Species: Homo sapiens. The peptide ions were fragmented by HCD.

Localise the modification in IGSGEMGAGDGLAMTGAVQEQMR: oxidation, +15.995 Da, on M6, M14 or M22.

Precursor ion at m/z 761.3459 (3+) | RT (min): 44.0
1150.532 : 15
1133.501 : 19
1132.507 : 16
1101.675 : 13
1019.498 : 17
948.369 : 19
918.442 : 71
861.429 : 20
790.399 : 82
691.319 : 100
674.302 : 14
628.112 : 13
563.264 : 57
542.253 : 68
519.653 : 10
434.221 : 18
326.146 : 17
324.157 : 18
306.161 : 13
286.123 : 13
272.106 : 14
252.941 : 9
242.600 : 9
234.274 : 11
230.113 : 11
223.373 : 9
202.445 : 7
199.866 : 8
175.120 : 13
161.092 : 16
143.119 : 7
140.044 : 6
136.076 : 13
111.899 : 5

The site of modification is M6; the peptide is IGSGEM[+15.9949]GAGDGLAMTGAVQEQMR. Looking at b11+ at 948.369, b13+ at 1132.507 and y10+ at 1150.532, the match is with M6, not with M14. Evidence: y5+ at 691.319, y6+ at 790.399 and y8+ at 918.442. Fits M6. Does not fit M22.

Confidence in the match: secure, 98%
Marked peaks: y1+ +R (175.120) | y2+ +M (306.161) | y3+ +Q (434.221) | y4+ +E (563.264) | y5+ +Q (691.319) | y6+ +V (790.399) | y7+ +A (861.429) | y8+ +G (918.442) | y9+ +T (1019.498) | y10+ +M (1150.532) | b11+ (948.369) | b13+ +LA (1132.507) | y5-NH3+ (674.302) | y10-NH3+ (1133.501) | a2+ (143.119) | internal TGA (230.113)